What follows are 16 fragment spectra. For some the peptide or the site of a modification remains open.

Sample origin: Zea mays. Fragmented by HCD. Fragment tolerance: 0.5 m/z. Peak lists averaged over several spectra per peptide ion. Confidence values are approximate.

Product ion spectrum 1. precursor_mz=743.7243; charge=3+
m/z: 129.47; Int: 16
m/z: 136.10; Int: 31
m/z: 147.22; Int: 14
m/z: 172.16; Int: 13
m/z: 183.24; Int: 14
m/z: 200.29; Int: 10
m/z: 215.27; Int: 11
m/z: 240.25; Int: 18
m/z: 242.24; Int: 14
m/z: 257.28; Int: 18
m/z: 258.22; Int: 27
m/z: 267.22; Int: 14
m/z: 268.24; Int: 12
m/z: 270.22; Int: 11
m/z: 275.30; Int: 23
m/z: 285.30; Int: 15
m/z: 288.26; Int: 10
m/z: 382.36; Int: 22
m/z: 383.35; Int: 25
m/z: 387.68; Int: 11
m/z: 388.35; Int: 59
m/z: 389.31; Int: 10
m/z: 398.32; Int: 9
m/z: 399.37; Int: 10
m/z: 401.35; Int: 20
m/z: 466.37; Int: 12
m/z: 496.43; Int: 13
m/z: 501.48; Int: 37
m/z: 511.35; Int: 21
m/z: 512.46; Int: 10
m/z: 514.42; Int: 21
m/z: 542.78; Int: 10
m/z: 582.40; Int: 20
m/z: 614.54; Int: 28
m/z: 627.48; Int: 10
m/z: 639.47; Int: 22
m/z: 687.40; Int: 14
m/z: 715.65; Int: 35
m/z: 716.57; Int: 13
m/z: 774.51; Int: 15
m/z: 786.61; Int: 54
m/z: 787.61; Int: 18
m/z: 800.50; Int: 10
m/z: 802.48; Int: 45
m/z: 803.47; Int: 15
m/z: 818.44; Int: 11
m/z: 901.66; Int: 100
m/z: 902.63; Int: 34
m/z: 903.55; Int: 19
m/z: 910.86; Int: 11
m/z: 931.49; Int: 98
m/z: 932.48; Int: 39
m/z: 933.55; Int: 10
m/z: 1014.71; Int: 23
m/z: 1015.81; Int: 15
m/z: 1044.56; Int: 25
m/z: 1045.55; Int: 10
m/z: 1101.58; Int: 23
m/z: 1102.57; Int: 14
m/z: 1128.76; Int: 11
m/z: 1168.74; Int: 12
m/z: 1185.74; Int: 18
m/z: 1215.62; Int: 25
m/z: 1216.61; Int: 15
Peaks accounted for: 147.22 [y1 +K], 275.30 [y2 +Q], 388.35 [y3 +L], 501.48 [y4 +I], 614.54 [y5 +L], 715.65 [y6 +T], 786.61 [y7 +A], 901.66 [y8 +D], 1014.71 [y9 +L], 1128.76 [y10 +N], 1185.74 [y11 +G], 382.36 [b3 +LMH], 511.35 [b4 +E], 582.40 [b5 +A], 639.47 [b6 +G], 802.48 [b7 +Y], 931.49 [b8 +E], 466.37 [b8²⁺], 1044.56 [b9 +L], 1101.58 [b10 +G], 1215.62 [b11 +N], 257.28 [y2-H2O], 258.22 [y2-NH3], 1168.74 [y11-NH3], 774.51 [a7], 136.10 [imm Y], 389.31 [y3 13C], 512.46 [b4 13C], 716.57 [y6 13C], 787.61 [y7 13C], 803.47 [b7 13C], 902.63 [y8 13C], 932.48 [b8 13C], 1015.81 [y9 13C], 1045.55 [b9 13C], 1102.57 [b10 13C], 1216.61 [b11 13C]
Proposed sequence: LMHEAGYELGNLDATLILQK [0.99]
Elemental formula: C99H161N25O31S

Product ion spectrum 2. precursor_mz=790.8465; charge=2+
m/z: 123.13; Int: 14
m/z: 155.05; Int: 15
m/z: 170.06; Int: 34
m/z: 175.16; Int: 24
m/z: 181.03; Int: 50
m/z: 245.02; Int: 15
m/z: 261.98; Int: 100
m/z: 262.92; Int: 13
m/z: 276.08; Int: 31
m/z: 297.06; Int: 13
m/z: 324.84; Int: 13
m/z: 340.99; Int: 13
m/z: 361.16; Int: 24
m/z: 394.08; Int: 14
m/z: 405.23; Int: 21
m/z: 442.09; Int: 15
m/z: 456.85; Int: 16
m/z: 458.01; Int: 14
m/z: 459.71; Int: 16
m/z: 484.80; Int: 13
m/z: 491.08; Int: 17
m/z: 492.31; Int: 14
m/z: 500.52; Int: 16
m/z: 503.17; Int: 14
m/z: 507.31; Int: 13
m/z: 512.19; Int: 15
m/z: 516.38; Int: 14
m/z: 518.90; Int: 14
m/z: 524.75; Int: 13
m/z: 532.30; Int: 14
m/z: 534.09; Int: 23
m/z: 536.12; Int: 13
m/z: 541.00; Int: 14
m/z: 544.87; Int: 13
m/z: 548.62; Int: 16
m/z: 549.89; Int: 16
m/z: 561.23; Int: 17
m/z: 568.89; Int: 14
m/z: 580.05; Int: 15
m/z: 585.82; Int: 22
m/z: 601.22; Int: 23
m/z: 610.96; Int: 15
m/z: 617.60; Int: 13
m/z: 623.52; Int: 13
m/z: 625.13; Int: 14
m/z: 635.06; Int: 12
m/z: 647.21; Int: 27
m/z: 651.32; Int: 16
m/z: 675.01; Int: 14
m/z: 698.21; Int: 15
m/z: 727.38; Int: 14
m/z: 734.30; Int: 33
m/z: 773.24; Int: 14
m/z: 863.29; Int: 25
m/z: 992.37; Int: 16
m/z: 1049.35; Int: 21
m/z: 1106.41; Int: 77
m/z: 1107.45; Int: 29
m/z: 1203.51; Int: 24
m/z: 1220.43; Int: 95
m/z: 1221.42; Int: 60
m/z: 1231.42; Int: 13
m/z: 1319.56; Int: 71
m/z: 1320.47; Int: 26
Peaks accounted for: 175.16 [y1 +R], 276.08 [y2 +T], 405.23 [y3 +E], 534.09 [y4 +E], 647.21 [y5 +L], 734.30 [y6 +S], 863.29 [y7 +E], 992.37 [y8 +E], 1049.35 [y9 +G], 1106.41 [y10 +G], 1220.43 [y11 +N], 610.96 [y11²⁺], 1319.56 [y12 +V], 261.98 [b2 +NM(+15.99)], 361.16 [b3 +V], 245.02 [b2-NH3], 561.23 [a6], 1107.45 [y10 13C], 1221.42 [y11 13C], 1320.47 [y12 13C]
Proposed sequence: NM(+15.99)VNGGEESLEETR [0.99]
Elemental formula: C61H101N19O28S

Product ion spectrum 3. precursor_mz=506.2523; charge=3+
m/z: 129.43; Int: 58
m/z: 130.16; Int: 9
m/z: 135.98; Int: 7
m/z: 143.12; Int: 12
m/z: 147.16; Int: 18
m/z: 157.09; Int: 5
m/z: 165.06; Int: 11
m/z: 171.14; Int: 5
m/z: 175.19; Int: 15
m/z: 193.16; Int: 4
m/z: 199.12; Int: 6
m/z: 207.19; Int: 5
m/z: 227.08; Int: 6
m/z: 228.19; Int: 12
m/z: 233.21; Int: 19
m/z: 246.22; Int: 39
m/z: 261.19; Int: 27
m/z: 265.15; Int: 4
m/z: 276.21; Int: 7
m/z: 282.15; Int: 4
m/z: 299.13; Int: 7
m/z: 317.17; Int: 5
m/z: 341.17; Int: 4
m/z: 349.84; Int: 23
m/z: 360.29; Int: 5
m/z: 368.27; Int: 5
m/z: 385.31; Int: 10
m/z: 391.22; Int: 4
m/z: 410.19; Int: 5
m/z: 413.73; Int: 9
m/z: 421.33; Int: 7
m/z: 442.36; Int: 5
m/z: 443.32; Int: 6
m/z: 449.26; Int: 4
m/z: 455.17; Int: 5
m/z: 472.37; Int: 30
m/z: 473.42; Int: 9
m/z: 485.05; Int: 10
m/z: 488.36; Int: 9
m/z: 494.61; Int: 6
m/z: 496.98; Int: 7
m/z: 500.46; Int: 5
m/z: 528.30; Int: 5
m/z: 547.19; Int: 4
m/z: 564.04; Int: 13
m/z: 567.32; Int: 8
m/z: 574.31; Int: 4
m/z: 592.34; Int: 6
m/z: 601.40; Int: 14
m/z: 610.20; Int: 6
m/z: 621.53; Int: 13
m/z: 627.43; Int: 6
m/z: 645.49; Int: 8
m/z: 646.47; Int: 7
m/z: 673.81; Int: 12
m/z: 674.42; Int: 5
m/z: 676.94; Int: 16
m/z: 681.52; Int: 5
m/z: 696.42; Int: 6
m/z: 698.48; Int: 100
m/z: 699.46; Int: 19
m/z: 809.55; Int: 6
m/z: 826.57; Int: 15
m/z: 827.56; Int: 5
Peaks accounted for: 175.19 [y1 +R], 385.31 [y3 +PI], 193.16 [y3²⁺], 472.37 [y4 +S], 601.40 [y5 +E], 698.48 [y6 +P], 349.84 [y6²⁺], 826.57 [y7 +K], 413.73 [y7²⁺], 564.04 [y10²⁺ +NSV], 621.53 [y11²⁺ +D], 276.21 [b2 +M(+15.99)Q], 391.22 [b3 +D], 592.34 [b5 +NS], 368.27 [y3-NH3], 809.55 [y7-NH3], 574.31 [b5-H2O], 473.42 [y4 13C], 699.46 [y6 13C], 827.56 [y7 13C]
Proposed sequence: M(+15.99)QDNSVKPESPIR [0.99]
Elemental formula: C62H105N19O23S

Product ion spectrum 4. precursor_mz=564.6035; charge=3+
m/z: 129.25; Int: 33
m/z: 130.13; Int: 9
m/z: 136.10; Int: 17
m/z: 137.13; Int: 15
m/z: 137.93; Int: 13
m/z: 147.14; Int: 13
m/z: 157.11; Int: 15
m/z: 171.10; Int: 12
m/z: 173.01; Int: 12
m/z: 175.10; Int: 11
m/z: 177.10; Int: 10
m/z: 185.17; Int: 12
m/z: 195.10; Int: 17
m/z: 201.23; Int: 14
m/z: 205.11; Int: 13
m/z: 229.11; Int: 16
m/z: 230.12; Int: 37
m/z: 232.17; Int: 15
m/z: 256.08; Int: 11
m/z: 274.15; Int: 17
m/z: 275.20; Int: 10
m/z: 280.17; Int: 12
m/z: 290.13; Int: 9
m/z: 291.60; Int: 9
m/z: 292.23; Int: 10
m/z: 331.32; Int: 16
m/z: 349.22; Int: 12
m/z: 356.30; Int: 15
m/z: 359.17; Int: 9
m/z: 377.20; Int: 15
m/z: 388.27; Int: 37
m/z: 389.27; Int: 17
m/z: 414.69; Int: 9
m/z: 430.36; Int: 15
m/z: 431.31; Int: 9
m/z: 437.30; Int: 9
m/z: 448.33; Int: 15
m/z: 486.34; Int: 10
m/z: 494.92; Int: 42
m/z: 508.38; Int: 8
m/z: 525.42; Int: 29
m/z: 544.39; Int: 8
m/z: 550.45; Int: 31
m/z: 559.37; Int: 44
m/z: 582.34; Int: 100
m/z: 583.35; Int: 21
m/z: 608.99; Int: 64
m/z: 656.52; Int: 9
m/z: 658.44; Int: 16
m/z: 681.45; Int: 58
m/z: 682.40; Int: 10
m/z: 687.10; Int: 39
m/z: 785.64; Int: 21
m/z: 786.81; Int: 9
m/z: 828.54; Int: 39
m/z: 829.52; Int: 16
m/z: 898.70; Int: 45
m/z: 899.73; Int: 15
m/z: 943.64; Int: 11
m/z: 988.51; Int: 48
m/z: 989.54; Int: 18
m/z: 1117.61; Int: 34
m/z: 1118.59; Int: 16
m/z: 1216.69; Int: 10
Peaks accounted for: 175.10 [y1 +R], 232.17 [y2 +G], 331.32 [y3 +V], 388.27 [y4 +G], 525.42 [y5 +H], 582.34 [y6 +G], 681.45 [y7 +V], 828.54 [y8 +F], 414.69 [y8²⁺], 988.51 [y9 +C(+57.02)], 494.92 [y9²⁺], 1117.61 [y10 +E], 559.37 [y10²⁺], 1216.69 [y11 +V], 608.99 [y11²⁺], 658.44 [y12²⁺ +V], 687.10 [y13²⁺ +G], 173.01 [b2 +N(+0.98)G], 377.20 [b4 +FG], 508.38 [y5-NH3], 550.45 [y10-H2O²⁺], 359.17 [b4-H2O], 292.23 [a3], 349.22 [a4], 448.33 [a5], 583.35 [y6 13C], 682.40 [y7 13C], 829.52 [y8 13C], 989.54 [y9 13C], 1118.59 [y10 13C]
Proposed sequence: N(+0.98)GFGVVEC(+57.02)FVGHGVGR [0.99]
Elemental formula: C74H110N22O22S

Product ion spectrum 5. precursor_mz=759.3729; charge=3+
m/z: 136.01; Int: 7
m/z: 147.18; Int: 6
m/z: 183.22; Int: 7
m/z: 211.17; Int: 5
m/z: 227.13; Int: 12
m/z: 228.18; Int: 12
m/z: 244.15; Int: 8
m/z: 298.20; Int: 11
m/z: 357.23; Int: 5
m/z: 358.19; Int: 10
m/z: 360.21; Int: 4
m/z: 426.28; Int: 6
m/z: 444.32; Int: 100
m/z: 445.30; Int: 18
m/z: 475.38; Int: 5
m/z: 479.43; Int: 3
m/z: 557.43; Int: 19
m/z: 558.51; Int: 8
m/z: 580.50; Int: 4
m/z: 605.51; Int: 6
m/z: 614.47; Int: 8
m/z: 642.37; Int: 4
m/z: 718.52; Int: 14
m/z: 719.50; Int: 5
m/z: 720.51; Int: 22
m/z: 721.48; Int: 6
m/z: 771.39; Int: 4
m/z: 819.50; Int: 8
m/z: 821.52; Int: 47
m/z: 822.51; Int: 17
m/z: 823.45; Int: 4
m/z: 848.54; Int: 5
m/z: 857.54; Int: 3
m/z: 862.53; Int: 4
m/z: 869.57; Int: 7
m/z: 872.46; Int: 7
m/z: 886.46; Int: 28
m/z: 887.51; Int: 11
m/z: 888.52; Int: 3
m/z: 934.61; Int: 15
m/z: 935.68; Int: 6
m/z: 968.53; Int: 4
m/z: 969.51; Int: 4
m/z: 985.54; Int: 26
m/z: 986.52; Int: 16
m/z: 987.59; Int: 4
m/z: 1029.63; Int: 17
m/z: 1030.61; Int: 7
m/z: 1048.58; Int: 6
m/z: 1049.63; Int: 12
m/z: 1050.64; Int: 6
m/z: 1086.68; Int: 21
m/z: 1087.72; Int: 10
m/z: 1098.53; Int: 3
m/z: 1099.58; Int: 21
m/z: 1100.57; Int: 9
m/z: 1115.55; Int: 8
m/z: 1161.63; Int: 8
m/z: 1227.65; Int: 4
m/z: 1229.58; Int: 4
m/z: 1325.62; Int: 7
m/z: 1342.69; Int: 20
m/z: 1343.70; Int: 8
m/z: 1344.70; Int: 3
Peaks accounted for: 147.18 [y1 +K], 444.32 [y4 +PEA], 557.43 [y5 +I], 720.51 [y6 +Y], 821.52 [y7 +T], 934.61 [y8 +I], 1049.63 [y9 +D], 228.18 [b2 +LN], 357.23 [b3 +E], 642.37 [b5 +ER], 771.39 [b6 +E], 886.46 [b7 +D], 985.54 [b8 +V], 1099.58 [b9 +N], 1227.65 [b10 +Q], 614.47 [b10²⁺], 1342.69 [b11 +D], 426.28 [y4-H2O], 580.50 [y10-H2O²⁺], 211.17 [b2-NH3], 968.53 [b8-NH3], 605.51 [b10-H2O²⁺], 1325.62 [b11-NH3], 136.01 [imm Y], 445.30 [y4 13C], 558.51 [y5 13C], 721.48 [y6 13C], 822.51 [y7 13C], 887.51 [b7 13C], 935.68 [y8 13C], 986.52 [b8 13C], 1050.64 [y9 13C], 1100.57 [b9 13C], 1343.70 [b11 13C]
Proposed sequence: LNEEREDVNQDITYIPEAK [0.99]
Elemental formula: C97H154N26O37

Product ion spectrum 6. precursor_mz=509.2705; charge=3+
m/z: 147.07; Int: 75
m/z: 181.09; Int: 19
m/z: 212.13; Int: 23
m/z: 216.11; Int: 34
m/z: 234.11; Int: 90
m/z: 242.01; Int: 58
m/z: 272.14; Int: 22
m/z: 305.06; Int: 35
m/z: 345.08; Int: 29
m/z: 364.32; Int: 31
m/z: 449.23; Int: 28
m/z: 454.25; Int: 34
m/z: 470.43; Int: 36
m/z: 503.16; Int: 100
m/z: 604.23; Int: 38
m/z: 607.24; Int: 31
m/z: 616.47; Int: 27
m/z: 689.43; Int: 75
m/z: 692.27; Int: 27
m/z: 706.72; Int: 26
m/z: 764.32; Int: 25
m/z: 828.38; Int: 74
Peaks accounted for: 147.07 [y1 +K], 234.11 [y2 +S], 305.06 [y3 +A], 503.16 [y5 +PT], 604.23 [y6 +T], 828.38 [y8 +HS], 706.72 [y13²⁺], 242.01 [b2 +LQ]
Proposed sequence: LQTQNIHSTPTASK [0.99]
Elemental formula: C64H108N20O23

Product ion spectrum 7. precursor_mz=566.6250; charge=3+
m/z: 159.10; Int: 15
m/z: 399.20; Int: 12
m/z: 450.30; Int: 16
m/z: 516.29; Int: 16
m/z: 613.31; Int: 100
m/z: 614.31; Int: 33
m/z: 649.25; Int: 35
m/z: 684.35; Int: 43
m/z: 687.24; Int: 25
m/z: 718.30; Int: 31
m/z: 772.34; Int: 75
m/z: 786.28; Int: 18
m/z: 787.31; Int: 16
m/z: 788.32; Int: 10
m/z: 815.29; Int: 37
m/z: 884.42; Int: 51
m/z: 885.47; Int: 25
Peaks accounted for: 516.29 [y4], 613.31 [y5 +P], 684.35 [y6 +A], 884.42 [y8 +IS], 649.25 [y11²⁺ +FEH], 399.20 [y3-H2O], 786.28 [a6], 614.31 [y5 13C], 885.47 [y8 13C]
Proposed sequence: RDEFEHISAPVLER [0.90]
Elemental formula: C74H116N22O24

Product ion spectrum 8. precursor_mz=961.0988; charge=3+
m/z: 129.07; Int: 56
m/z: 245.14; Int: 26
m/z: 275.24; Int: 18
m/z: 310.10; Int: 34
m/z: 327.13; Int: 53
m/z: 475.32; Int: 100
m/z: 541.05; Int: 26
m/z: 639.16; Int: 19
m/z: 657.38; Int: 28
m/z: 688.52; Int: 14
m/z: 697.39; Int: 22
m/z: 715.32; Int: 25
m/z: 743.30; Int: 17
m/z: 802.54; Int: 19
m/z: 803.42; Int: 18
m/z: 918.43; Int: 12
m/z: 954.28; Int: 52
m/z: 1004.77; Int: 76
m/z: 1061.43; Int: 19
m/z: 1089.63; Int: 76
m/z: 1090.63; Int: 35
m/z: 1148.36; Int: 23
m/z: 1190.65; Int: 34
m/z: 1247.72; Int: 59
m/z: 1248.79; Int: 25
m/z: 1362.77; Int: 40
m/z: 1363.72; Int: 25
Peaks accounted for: 275.24 [y2 +KK], 475.32 [y4 +EA], 802.54 [y7 +DLV], 1089.63 [y10 +SAE], 1190.65 [y11 +T], 1247.72 [y12 +G], 1362.77 [y13 +D], 954.28 [y19²⁺], 1004.77 [y20²⁺ +T], 1061.43 [y21²⁺ +L], 1148.36 [y23²⁺ +SS], 129.07 [y1-H2O], 327.13 [b3-NH3], 657.38 [b6-NH3], 743.30 [b7-H2O], 1090.63 [y10 13C], 1248.79 [y12 13C], 1363.72 [y13 13C]
Proposed sequence: NNDENSSLTTGADAEDGTSAEDLVEAKK [0.90]
Elemental formula: C114H185N33O54

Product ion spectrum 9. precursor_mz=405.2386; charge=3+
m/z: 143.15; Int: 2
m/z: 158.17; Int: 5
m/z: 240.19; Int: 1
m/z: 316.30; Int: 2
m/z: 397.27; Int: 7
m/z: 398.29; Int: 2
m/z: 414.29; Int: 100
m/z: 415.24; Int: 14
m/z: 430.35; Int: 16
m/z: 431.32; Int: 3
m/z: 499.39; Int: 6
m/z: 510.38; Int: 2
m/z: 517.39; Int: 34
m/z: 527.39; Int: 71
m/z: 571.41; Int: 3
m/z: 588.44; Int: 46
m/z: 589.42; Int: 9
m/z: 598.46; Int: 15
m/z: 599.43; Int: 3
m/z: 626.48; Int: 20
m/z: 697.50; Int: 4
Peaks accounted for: 430.35 [y4], 517.39 [y5 +S], 588.44 [y6 +A], 414.29 [b4], 527.39 [b5 +L], 626.48 [b6 +V], 697.50 [b7 +A], 158.17 [y1-NH3], 571.41 [y6-NH3], 397.27 [b4-NH3], 598.46 [a6], 398.29 [b4-NH3 13C], 415.24 [b4 13C], 431.32 [y4 13C], 589.42 [y6 13C]
Proposed sequence: RAADLVASAAIR [0.90]
Elemental formula: C51H92N18O16

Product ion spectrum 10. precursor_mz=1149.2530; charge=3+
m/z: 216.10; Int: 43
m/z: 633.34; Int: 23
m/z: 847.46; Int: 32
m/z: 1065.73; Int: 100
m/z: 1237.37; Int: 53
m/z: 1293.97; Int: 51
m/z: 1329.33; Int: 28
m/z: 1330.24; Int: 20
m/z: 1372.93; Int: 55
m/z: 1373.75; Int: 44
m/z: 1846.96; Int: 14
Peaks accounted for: 633.34 [y6], 847.46 [y8 +LT], 1846.96 [y18], 1065.73 [y21²⁺ +GLI], 1237.37 [y24²⁺ +ETL], 1293.97 [y25²⁺ +L], 1329.33 [y26²⁺ +A], 1372.93 [y27²⁺ +S], 216.10 [b2 +NT]
Proposed sequence: NTDEIESALETLGLIGTTSQGAHFLLTSSNVAR [0.90]
Elemental formula: C147H241N41O54

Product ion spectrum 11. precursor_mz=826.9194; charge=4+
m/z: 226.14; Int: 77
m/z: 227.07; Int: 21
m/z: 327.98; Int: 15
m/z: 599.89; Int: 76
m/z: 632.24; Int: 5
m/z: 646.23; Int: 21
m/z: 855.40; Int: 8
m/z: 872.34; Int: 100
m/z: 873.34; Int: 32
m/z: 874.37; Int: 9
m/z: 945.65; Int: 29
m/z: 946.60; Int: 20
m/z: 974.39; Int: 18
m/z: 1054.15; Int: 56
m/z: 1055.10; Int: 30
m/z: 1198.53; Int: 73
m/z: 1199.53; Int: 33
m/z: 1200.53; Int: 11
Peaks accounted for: 646.23 [y5], 872.34 [y7 +PE], 1198.53 [y10 +PQT], 599.89 [y10²⁺], 226.14 [b2 +PK], 945.65 [b9], 1054.15 [b20²⁺], 855.40 [y7-NH3], 873.34 [y7 13C], 946.60 [b9 13C], 1199.53 [y10 13C]
Proposed sequence: PKPAPKPQTPPPQPETQASEPQTPEQQQSR [0.60]

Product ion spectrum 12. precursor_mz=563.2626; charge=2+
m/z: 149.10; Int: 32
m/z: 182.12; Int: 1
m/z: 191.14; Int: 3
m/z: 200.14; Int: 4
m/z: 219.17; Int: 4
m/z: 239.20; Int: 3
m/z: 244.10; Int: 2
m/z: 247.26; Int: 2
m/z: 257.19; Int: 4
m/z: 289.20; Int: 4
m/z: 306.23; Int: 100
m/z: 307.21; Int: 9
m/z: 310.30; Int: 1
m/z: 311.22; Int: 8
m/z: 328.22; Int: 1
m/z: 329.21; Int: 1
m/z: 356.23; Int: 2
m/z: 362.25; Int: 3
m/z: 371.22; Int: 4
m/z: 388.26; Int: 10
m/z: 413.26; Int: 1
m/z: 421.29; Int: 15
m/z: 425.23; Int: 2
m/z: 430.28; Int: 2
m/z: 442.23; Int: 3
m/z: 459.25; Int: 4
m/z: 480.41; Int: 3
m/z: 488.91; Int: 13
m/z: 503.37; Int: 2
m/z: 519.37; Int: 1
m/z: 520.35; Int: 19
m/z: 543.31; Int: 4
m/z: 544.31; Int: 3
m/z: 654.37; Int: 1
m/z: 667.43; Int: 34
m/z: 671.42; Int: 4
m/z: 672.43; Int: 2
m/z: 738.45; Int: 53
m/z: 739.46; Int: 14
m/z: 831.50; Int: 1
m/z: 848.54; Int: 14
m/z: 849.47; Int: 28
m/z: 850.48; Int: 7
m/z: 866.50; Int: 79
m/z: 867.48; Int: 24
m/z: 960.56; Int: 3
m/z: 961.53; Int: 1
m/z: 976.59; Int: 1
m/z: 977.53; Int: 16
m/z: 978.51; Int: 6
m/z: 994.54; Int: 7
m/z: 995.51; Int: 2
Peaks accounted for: 306.23 [y2 +MR], 421.29 [y3 +D], 520.35 [y4 +V], 667.43 [y5 +F], 738.45 [y6 +A], 866.50 [y7 +Q], 994.54 [y8 +Q], 388.26 [b3 +MQQ], 459.25 [b4 +A], 289.20 [y2-NH3], 848.54 [y7-H2O], 849.47 [y7-NH3], 976.59 [y8-H2O], 977.53 [y8-NH3], 488.91 [y8-H2O²⁺], 371.22 [b3-NH3], 442.23 [b4-NH3], 739.46 [y6 13C], 850.48 [y7-NH3 13C], 867.48 [y7 13C], 978.51 [y8-NH3 13C], 995.51 [y8 13C]
Proposed sequence: MQQAFVDMR [0.99]
Elemental formula: C47H76N14O14S2

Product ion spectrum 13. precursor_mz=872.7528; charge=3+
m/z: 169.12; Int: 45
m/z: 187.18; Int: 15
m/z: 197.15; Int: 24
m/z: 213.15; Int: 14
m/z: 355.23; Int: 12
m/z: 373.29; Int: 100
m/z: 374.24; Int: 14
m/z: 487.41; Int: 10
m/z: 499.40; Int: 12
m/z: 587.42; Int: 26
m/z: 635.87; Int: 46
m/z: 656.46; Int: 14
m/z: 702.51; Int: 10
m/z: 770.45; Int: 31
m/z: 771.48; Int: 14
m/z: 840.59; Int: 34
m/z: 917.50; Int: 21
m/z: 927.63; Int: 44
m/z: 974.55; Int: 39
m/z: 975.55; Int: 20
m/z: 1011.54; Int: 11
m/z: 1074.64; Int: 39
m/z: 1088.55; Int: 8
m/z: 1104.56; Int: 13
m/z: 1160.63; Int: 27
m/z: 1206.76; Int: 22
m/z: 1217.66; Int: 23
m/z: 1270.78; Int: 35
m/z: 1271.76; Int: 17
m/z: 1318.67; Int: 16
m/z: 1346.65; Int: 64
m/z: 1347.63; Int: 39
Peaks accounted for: 373.29 [y3 +PEK], 187.18 [y3²⁺], 587.42 [y5 +TL], 840.59 [y8 +GPV], 927.63 [y9 +S], 1074.64 [y10 +M(+15.99)], 1270.78 [y12 +PV], 635.87 [y12²⁺], 770.45 [b7], 974.55 [b9 +FG], 1160.63 [b10 +W], 1217.66 [b11 +G], 1346.65 [b12 +E], 355.23 [y3-H2O], 499.40 [a4], 1318.67 [a12], 917.50 [b8 or b17²⁺], 374.24 [y3 13C], 771.48 [b7 13C], 975.55 [b9 13C], 1271.76 [y12 13C], 1347.63 [b12 13C]
Proposed sequence: LEFHGADFGWGEPVM(+15.99)SGPVTLPEK [0.90]
Elemental formula: C120H174N28O36S

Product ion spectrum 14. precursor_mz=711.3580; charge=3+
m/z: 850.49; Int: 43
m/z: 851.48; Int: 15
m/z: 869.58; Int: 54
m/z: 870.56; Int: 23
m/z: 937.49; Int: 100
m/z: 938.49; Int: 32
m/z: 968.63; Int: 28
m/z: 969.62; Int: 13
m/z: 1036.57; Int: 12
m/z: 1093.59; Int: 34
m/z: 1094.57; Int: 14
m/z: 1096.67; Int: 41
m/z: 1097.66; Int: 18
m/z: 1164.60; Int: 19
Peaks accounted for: 850.49 [y7], 937.49 [y8 +S], 1036.57 [y9 +V], 1093.59 [y10 +G], 1164.60 [y11 +A], 869.58 [b7], 968.63 [b8 +V], 1096.67 [b10 +AG], 851.48 [y7 13C], 870.56 [b7 13C], 938.49 [y8 13C], 969.62 [b8 13C], 1094.57 [y10 13C], 1097.66 [b10 13C]
Proposed sequence: NFHPIFLVAGVSC(+57.02)SDLEAR [0.90]
Elemental formula: C95H146N26O28S

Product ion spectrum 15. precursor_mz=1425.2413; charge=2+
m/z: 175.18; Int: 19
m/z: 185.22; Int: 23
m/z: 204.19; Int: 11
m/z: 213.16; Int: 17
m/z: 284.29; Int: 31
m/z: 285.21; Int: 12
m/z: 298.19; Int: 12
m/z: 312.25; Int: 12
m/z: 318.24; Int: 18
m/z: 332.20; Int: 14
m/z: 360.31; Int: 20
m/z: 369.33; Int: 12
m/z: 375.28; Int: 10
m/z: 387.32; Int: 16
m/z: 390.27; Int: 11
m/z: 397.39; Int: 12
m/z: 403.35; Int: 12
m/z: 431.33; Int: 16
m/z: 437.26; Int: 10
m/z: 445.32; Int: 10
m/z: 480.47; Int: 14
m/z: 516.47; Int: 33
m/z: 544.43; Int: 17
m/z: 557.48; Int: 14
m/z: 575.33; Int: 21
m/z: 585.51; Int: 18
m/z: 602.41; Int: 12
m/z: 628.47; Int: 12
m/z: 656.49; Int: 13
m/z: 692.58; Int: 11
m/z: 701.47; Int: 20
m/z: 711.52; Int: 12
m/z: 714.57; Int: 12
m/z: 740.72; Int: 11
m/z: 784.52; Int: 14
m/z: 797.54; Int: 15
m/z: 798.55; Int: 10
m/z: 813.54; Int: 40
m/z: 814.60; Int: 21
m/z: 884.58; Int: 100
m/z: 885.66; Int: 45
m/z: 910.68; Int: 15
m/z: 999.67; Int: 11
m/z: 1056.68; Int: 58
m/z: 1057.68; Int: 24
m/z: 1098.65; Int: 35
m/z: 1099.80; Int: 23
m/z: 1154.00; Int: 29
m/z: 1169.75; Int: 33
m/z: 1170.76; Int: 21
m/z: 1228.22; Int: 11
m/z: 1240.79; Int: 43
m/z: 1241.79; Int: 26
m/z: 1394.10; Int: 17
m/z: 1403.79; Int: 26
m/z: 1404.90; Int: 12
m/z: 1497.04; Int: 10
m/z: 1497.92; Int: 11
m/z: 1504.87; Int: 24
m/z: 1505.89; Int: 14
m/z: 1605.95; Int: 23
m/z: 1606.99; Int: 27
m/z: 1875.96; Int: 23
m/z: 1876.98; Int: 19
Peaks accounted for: 175.18 [y1 +R], 387.32 [y3 +IV], 516.47 [y4 +E], 813.54 [y7 +PAE], 884.58 [y8 +A], 999.67 [y9 +D], 1056.68 [y10 +G], 1169.75 [y11 +L], 1240.79 [y12 +A], 1403.79 [y13 +Y], 1504.87 [y14 +T], 1605.95 [y15 +T], 1875.96 [y18 +GNV], 213.16 [b2 +LV], 284.29 [b3 +A], 397.39 [b4 +L], 544.43 [b5 +M(+15.99)], 628.47 [y5-NH3], 185.22 [a2], 369.33 [y3-H2O or a4], 814.60 [y7 13C], 885.66 [y8 13C], 1057.68 [y10 13C], 1170.76 [y11 13C], 1241.79 [y12 13C], 1404.90 [y13 13C], 1505.89 [y14 13C], 1606.99 [y15 13C], 1876.98 [y18 13C]
Proposed sequence: LVALM(+15.99)PGYLGNVTTYALGDAPAEEIVR [0.99]
Elemental formula: C128H205N31O40S

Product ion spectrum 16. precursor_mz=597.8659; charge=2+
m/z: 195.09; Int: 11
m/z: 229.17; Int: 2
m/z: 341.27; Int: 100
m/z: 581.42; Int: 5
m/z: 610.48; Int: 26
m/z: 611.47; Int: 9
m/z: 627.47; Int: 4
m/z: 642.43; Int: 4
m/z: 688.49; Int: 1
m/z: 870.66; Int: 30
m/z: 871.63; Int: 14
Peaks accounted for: 341.27 [y3 +PPK], 610.48 [y6 +GVL], 870.66 [y8 +FL], 642.43 [b6], 195.09 [b2-NH3], 611.47 [y6 13C], 871.63 [y8 13C]
Proposed sequence: NPLFLGVLPPK [0.90]
Elemental formula: C59H95N13O13